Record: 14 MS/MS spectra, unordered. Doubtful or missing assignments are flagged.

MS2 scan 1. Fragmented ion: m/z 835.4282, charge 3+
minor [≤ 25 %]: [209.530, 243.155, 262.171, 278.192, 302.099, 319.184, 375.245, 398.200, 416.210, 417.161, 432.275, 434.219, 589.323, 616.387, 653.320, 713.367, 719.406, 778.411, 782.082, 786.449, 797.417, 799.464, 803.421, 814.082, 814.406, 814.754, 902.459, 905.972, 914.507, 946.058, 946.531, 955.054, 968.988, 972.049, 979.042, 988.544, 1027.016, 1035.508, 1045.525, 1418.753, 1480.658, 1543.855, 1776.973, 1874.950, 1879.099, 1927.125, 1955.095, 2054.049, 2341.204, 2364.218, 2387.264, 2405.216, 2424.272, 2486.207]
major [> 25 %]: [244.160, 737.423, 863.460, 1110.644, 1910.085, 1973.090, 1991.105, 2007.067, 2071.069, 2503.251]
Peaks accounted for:
  278.192 y2
  302.099 b3
  416.210 b4-H2O
  434.219 b4
  589.323 y5-CH4SO
  616.387 int(PVASVR[Label:13C(6)])
  653.320 y5
  799.464 y7-CH4SO
  863.460 y7
  902.459 y15(2+)
  1543.855 b15-H3PO4
  1776.973 y16-H3PO4
  1874.950 y16
  1973.090 y18-H3PO4
  2007.067 y18-CH4SO
  2054.049 y18-NH3
  2071.069 y18
Proposed sequence: GDEK[Label:2H(4)]PVASVR[Label:13C(6)]PVQST[Phospho]PIPM[Oxidation]MPR[Label:13C(6)] [low]; or GDEK[Label:2H(4)]PVASVR[Label:13C(6)]PVQS[Phospho]TPIPM[Oxidation]MPR[Label:13C(6)] [very low]
The site of the modification is ambiguous.

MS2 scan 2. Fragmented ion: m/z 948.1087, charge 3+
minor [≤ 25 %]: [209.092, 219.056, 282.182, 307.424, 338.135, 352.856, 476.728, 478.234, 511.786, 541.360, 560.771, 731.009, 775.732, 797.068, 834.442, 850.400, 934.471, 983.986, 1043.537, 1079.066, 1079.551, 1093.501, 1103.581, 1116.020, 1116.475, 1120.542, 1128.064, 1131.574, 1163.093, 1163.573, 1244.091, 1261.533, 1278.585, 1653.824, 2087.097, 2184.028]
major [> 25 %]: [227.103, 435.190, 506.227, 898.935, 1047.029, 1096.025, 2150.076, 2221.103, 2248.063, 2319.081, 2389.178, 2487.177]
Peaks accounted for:
  209.092 b2-H2O
  227.103 b2
  338.135 b3-H2O
  435.190 b4-H2O
  476.728 y7(2+)
  506.227 b5-H2O
  511.786 y9-H3PO4(2+)
  541.360 y4
  560.771 y9(2+)
  934.471 y18-H3PO4(2+)
  1047.029 y20-H3PO4(2+)
  1096.025 y20(2+)
  1116.020 y21-NH3(2+)
  1120.542 y9
  1244.091 y24(2+)
  2150.076 y21-H3PO4
  2221.103 y22-H3PO4
  2248.063 y21
  2319.081 y22
  2389.178 y24-H3PO4
  2487.177 y24
Proposed sequence: EPEPAAGPQAEESATVSAPAPM[Oxidation]S[Phospho]PTR[Label:13C(6)]R[Label:13C(6)] [high]
Mods: oxidation on M22, phosphorylation on S23, a heavy SILAC label on R26 and a heavy SILAC label on R27
Bond coverage: 8 of 26
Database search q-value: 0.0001
Protein match: Sodium channel modifier 1 (SCNM1, Q9BWG6)
Residues: 161-187
Species: Homo sapiens

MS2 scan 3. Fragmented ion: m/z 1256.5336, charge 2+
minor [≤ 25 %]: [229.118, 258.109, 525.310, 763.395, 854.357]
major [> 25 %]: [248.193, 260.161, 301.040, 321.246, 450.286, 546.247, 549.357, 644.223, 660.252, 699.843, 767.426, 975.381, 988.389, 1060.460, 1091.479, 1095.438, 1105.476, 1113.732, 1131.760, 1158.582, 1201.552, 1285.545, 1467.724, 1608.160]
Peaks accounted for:
  321.246 y3
  450.286 y4
  549.357 y5
  767.426 y7
  1467.724 y13
Proposed sequence: S[Phospho]SLSNC[Carbamidomethyl]NSDSEQENISMVEGLK[Label:2H(4)] [very low]; or SSLS[Phospho]NC[Carbamidomethyl]NSDSEQENISMVEGLK[Label:2H(4)] [very low]; or SS[Phospho]LSNC[Carbamidomethyl]NSDSEQENISMVEGLK[Label:2H(4)] [very low]
The site of the modification is ambiguous.

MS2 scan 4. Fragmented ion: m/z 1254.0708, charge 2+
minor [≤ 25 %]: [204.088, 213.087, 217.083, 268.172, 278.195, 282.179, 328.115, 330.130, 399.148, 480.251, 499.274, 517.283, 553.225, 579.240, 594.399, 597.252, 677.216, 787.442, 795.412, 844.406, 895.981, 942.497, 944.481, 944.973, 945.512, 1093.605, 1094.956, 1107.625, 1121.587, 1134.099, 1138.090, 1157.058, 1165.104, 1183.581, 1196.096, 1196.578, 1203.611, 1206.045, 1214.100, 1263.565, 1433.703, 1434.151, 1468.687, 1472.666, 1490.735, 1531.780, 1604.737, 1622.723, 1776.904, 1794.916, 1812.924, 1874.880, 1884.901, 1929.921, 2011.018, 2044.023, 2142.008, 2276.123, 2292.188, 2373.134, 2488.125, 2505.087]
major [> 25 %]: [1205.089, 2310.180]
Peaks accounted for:
  213.087 int(PD)
  268.172 y2
  330.130 b2
  399.148 b3-H3PO4
  480.251 y4
  597.252 b5-H3PO4
  677.216 b5-H2O
  787.442 y7
  945.512 y9
  1121.587 y23-H3PO4(2+)
  1203.611 y12
  1205.089 precursor-H3PO4(2+)
  1531.780 y16
  1622.723 b17-H3PO4
  1794.916 y19-H2O
  1812.924 y19
  1929.921 b20-H3PO4
  2011.018 y21
  2142.008 b22-H3PO4
Proposed sequence: S[Phospho]R[Label:13C(6)]S[Phospho]PTPPSSAGLGSNSAPPIPDSR[Label:13C(6)] [high]
Mods: phosphorylation on S1, a heavy SILAC label on R2, phosphorylation on S3 and a heavy SILAC label on R24
Bond coverage: 9 of 23
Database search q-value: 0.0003
Protein match: Calcium homeostasis endoplasmic reticulum protein (CHERP, Q8IWX8)
Residues: 815-838
Species: Homo sapiens

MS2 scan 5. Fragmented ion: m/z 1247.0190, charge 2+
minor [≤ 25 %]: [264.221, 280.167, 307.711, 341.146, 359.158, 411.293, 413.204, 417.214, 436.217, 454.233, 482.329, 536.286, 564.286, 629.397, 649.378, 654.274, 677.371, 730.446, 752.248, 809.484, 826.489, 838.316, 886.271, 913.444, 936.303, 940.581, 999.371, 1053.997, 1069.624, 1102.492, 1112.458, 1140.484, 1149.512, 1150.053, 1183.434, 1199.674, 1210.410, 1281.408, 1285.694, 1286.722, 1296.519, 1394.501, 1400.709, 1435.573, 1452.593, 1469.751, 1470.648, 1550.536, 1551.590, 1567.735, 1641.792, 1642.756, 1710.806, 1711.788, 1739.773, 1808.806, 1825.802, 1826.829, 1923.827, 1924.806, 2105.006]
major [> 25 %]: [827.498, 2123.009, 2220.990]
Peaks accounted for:
  264.221 y2
  341.146 b4-H2O
  359.158 b4
  411.293 y3
  413.204 int(PSLD)
  417.214 int(PTFA)
  454.233 b5-H2O
  482.329 y4
  564.286 int(PTFAF)
  629.397 y5
  677.371 int(PTFAFL)
  730.446 y6
  809.484 y7-H2O
  827.498 y7
  940.581 y8
  1069.624 y9
  1285.694 y11
  1469.751 y13-H3PO4
  1567.735 y13
  1641.792 y15-H3PO4
  1739.773 y15
  1808.806 y16-H3PO4
  1923.827 y17-H3PO4
  2220.990 y20-H3PO4
Proposed sequence: SSPSLDS[Phospho]GDS[Phospho]DSEELPTFAFLK[Label:2H(4)] [moderate]; or SSPS[Phospho]LDSGDS[Phospho]DSEELPTFAFLK[Label:2H(4)] [very low]
The site of the modification is ambiguous.
Protein match: Structure-specific endonuclease subunit EME1 (EME1, Q96AY2)
Residues: 6-27
Species: Homo sapiens

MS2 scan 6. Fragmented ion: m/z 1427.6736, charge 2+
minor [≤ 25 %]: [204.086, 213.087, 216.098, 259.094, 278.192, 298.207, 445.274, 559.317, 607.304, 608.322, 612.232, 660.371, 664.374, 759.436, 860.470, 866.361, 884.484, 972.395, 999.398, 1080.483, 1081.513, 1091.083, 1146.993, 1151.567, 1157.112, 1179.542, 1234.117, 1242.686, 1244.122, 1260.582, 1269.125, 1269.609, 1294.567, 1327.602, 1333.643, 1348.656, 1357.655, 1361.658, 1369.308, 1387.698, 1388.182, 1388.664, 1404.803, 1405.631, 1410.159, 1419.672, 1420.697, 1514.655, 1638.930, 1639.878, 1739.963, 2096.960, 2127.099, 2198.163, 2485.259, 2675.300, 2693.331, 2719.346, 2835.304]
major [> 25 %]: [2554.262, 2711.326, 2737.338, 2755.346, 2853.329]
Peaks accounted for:
  298.207 y2
  445.274 y3
  559.317 y4
  660.371 y5
  759.436 y6
  860.470 y7
  1091.083 y19-NH3(2+)
  1157.112 y20(2+)
  1234.117 y22-H2O(2+)
  1242.686 y11
  1404.803 y12
  1514.655 b14-H3PO4
  1638.930 y14
  1739.963 y15
  2096.960 b20-H3PO4
  2127.099 y18
  2198.163 y19
  2485.259 y22
  2554.262 y23-H2O
Proposed sequence: T[Phospho]TSGDDAC[Carbamidomethyl]NLTSFR[Label:13C(6)]PATLTVTNFFK[Label:2H(4)] [low]; or TTS[Phospho]GDDAC[Carbamidomethyl]NLTSFR[Label:13C(6)]PATLTVTNFFK[Label:2H(4)] [low]; or TT[Phospho]SGDDAC[Carbamidomethyl]NLTSFR[Label:13C(6)]PATLTVTNFFK[Label:2H(4)] [very low]
The site of the modification is ambiguous.
Protein match: Dedicator of cytokinesis protein 7 (DOCK7, Q96N67)
Residues: 450-474
Species: Homo sapiens

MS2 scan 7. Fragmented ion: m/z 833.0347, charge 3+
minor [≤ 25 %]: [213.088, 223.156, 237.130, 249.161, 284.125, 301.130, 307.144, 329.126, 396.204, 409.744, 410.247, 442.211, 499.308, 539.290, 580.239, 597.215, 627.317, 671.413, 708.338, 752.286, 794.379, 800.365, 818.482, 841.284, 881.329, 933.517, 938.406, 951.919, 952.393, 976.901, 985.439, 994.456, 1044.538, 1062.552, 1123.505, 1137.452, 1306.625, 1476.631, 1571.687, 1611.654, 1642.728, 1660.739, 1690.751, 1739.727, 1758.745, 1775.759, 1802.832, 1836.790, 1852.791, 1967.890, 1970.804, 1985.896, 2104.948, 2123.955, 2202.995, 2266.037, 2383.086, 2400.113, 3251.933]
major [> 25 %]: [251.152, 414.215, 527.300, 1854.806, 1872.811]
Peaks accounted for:
  307.144 y2
  580.239 y5
  752.286 y7
  881.329 y8
  1137.452 y11
  1476.631 y14
  1802.832 b17
  2202.995 y21-H3PO4
Proposed sequence: PVSS[Phospho]PFPTKPLEGQAEGDSGEC[Carbamidomethyl]K [low]; or PVS[Phospho]SPFPTKPLEGQAEGDSGEC[Carbamidomethyl]K [very low]
The site of the modification is ambiguous.

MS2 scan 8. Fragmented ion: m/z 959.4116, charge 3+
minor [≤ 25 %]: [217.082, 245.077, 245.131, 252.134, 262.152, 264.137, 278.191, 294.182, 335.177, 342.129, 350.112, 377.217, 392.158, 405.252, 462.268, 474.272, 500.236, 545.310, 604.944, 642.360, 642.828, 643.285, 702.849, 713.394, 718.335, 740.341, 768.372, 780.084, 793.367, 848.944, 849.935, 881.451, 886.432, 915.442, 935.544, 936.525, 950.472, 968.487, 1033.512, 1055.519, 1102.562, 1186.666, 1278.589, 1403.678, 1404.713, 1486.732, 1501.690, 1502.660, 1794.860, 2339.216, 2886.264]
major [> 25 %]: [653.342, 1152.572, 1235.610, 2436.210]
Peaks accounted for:
  217.082 a2
  245.077 b2
  245.131 int(PF)
  262.152 y2
  342.129 b3
  350.112 int(T[Phospho]PA)
  392.158 int(PLT[Phospho])
  405.252 int(PPPL)
  500.236 int(PSSLD)
  643.285 int(PPLS[Phospho]PA)
  653.342 y5
  718.335 b7-H3PO4
  768.372 y6
  881.451 y7
  886.432 b9-H3PO4
  950.472 y8-H2O
  968.487 y8
  1055.519 y9
  1152.572 y10
  1235.610 y11-H3PO4
  1501.690 y13
  1794.860 y16-H3PO4
Proposed sequence: DEPPPLS[Phospho]PAPLT[Phospho]PAT[Phospho]PSSLDPFFSR [high]
Mods: phosphorylation on S7, phosphorylation on T12 and phosphorylation on T15
Bond coverage: 10 of 24
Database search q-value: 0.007
Protein match: E3 ubiquitin-protein ligase HUWE1 (HUWE1, Q7Z6Z7)
Residues: 3913-3937
Species: Homo sapiens

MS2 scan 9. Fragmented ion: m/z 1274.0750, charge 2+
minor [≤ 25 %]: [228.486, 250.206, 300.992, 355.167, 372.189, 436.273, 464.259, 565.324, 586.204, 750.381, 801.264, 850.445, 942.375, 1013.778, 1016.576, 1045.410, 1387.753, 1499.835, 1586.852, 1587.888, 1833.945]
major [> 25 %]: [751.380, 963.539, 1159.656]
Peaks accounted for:
  250.206 y2
  436.273 y4
  565.324 y5
  751.380 y7
  801.264 b8
  850.445 y8
  963.539 y9
  1159.656 y11
  1387.753 y13
  1586.852 y15
  1833.945 y17
Proposed sequence: VGSS[Phospho]SSESC[Carbamidomethyl]AQDLPVLVGEEGEVK[Label:2H(4)] [very low]; or VGSSS[Phospho]SESC[Carbamidomethyl]AQDLPVLVGEEGEVK[Label:2H(4)] [very low]; or VGS[Phospho]SSSESC[Carbamidomethyl]AQDLPVLVGEEGEVK[Label:2H(4)] [very low]; or VGSSSS[Phospho]ESC[Carbamidomethyl]AQDLPVLVGEEGEVK[Label:2H(4)] [very low]
The site of the modification is ambiguous.
Protein match: Protein SCAF11 (SCAF11, Q99590)
Residues: 470-493
Species: Homo sapiens

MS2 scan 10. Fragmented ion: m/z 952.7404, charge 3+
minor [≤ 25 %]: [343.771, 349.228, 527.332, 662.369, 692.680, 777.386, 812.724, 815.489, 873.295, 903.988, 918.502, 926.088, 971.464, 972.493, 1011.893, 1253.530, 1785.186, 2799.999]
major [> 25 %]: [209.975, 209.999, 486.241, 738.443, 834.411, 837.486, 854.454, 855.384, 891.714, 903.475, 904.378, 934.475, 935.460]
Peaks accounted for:
  349.228 y3
  486.241 y9(2+)
  662.369 y6
  738.443 b6-H2O
  777.386 y7
  834.411 y8
  854.454 b7-NH3
  971.464 y9
  1011.893 b16(2+)
Proposed sequence: LHR[Label:13C(6)]IETDEEES[Phospho]C[Carbamidomethyl]DNAHGDANQPAR[Label:13C(6)] [very low]; or LHR[Label:13C(6)]IET[Phospho]DEEESC[Carbamidomethyl]DNAHGDANQPAR[Label:13C(6)] [very low]
The site of the modification is ambiguous.

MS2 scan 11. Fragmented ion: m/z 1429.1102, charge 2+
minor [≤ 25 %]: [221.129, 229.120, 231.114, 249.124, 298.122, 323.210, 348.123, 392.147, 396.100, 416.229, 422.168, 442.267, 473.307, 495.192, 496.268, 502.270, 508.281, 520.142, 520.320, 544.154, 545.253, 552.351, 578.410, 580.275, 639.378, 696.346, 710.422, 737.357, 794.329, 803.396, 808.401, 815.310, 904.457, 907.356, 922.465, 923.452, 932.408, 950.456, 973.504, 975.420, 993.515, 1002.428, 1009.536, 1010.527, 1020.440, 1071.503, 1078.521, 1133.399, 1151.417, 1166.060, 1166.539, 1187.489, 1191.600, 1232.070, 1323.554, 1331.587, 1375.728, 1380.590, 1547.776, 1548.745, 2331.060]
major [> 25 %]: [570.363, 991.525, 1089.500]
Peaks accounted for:
  298.122 b3-H3PO4
  396.100 b3
  502.270 y4
  737.357 y13-NH3(2+)
  803.396 y7
  950.456 y8
  1078.521 y9
  1166.060 y21(2+)
  1191.600 y10
  1375.728 y12
  1547.776 y14
  2331.060 y21
Proposed sequence: S[Phospho]PMMPENAENEGDALLQFTAEFSSR[Label:13C(6)] [high]
Mods: phosphorylation on S1 and a heavy SILAC label on R25
Bond coverage: 9 of 24
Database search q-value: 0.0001
Protein match: FAS-associated factor 1 (FAF1, Q9UNN5)
Residues: 320-344
Species: Homo sapiens

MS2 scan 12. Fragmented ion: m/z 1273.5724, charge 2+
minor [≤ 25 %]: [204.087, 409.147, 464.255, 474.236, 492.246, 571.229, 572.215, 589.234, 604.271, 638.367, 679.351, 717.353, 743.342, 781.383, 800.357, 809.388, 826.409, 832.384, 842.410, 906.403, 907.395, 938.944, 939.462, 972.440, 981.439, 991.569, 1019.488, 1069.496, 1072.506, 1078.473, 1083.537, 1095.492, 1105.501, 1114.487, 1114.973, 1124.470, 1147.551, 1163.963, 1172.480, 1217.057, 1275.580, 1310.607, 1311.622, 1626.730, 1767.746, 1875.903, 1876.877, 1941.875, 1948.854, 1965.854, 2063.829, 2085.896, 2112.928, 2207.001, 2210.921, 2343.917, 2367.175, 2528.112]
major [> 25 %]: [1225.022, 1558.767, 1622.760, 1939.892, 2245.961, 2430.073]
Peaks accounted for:
  409.147 b3
  589.234 b5-H2O
  604.271 int(PSQYQ)
  717.353 int(PSQYQL)
  743.342 y6
  826.409 b8-H3PO4
  842.410 y7-CH4SO
  906.403 y7
  1019.488 y8
  1069.496 y18(2+)
  1147.551 y9
  1310.607 y10
  1622.760 y13
  1939.892 y16
  2207.001 y19-H3PO4
Proposed sequence: QLS[Phospho]PTPGYPSQYQLYAM[Oxidation]ENTR[Label:13C(6)] [high]
Mods: phosphorylation on S3, oxidation on M17 and a heavy SILAC label on R21
Bond coverage: 8 of 20
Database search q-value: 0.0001
Protein match: Nuclear receptor corepressor 1 (NCOR1, O75376)
Residues: 1590-1610
Species: Homo sapiens

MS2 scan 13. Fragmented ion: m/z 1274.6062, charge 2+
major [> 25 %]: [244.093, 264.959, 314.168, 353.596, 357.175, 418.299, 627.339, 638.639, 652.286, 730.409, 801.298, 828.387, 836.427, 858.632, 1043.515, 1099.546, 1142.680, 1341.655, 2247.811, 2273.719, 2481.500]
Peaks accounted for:
  244.093 b2
  357.175 b3
  418.299 y4
  730.409 y8-H3PO4
  828.387 y8
  1099.546 y11
  1341.655 y13
Proposed sequence: ENLILQET[Phospho]SVIESLAADGS[Phospho]PGLK[Label:2H(4)] [very low]; or ENLILQETS[Phospho]VIESLAADGS[Phospho]PGLK[Label:2H(4)] [very low]
The site of the modification is ambiguous.

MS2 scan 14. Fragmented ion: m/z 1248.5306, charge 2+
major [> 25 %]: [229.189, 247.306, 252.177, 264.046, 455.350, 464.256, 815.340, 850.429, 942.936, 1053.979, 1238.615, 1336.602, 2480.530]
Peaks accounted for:
  252.177 y2
  464.256 y4
  815.340 y7
  1238.615 y13-H3PO4
  1336.602 y13
Proposed sequence: GGAPDPS[Phospho]PGATATPGAPAQPSS[Phospho]PDAR[Label:13C(6)] [very low]; or GGAPDPSPGATAT[Phospho]PGAPAQPSS[Phospho]PDAR[Label:13C(6)] [very low]; or GGAPDPSPGAT[Phospho]ATPGAPAQPSS[Phospho]PDAR[Label:13C(6)] [very low]
The site of the modification is ambiguous.

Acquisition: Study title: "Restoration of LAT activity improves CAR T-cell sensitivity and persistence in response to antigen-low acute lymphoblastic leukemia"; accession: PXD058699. Sampled organism(s): Homo sapiens. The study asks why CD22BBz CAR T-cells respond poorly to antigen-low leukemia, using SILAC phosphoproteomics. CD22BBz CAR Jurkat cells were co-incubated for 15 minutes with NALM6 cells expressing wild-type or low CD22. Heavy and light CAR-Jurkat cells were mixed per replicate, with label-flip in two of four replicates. The peptides come from proteins digested with trypsin. Instrument | Q Exactive HF-X. Processing: isotope clusters collapsed and converted to charge 1; other peaks left as measured.